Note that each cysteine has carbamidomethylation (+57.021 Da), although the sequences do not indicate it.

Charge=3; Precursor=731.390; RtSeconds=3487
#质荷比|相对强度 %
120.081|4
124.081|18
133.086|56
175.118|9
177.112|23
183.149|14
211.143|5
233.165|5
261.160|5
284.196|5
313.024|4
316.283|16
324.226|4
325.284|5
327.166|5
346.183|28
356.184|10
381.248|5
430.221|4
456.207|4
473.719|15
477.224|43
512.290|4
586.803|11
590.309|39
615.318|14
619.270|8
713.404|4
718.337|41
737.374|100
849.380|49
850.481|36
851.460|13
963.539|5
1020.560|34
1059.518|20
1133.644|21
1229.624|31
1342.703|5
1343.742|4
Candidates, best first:
1) PTQEYVMPILGLIFLMGNR	0.99
Mods: none
Molecular formula: C101H162N24O26S2
Explained intensity: 68%
Backbone bonds with an ion: 14 of 18
From protein: Melanoma-associated antigen E2 (MAGEE2, Q8TD90)
Protein positions: 399-417
Organism: Homo sapiens
Identified fragments:
120.081,F immonium
175.118,y1
183.149,internal-PI-CO
211.143,internal-PI
233.165,internal-IF-CO
261.160,internal-IF
284.196,internal-ILG
324.226,internal-PIL
327.166,b3
346.183,y3
381.248,internal-PILG
456.207,b4
477.224,y4
590.309,y5
619.270,b5
718.337,b6
737.374,y6
849.380,b7
963.539,y8
1020.560,y9
1059.518,b9
1133.644,y10
1229.624,b11
1342.703,b12

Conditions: Species of origin: Homo sapiens. Protease for the digest: trypsin. Fragmented using HCD.